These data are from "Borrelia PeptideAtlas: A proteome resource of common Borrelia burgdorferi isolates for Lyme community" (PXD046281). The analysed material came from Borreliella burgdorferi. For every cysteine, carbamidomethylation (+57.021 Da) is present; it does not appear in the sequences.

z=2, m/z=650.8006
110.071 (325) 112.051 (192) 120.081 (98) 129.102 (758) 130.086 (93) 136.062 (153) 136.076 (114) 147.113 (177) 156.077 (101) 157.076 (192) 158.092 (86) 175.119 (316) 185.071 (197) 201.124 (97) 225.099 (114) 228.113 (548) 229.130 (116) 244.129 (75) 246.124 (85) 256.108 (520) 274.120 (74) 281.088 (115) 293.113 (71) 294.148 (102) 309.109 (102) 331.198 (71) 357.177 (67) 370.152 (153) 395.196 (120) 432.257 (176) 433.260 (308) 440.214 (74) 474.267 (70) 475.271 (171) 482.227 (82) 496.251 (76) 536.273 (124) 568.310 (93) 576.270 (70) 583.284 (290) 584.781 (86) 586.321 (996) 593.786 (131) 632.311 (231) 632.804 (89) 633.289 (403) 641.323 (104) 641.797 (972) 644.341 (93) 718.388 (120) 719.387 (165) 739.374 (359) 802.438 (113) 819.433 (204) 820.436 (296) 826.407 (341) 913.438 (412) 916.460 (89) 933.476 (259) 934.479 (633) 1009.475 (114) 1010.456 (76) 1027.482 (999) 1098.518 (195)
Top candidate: W[Oxidation]ANSSGVSFSSR
Confidence: near certain, 99%
PTMs: oxidation on W1
Molecular formula: C55H81N17O20
Theoretical neutral mass: 1299.5844 Da
Intensity explained: 37%
Bonds covered: 8 of 11
Matched peaks:
- imm(F), 120.08
- y1-17, 158.09
- y1, 175.12
- internal SGV, 244.13
- a2, 246.12
- b2-18, 256.11
- b2, 274.12
- b3-18, 370.15
- y4, 496.25
- y5, 583.28
- p-18^2+, 641.80
- y7, 739.37
- y8, 826.41
- y9, 913.44
- y10-18, 1009.48
- y10-17, 1010.46
- y10, 1027.48
- y11, 1098.52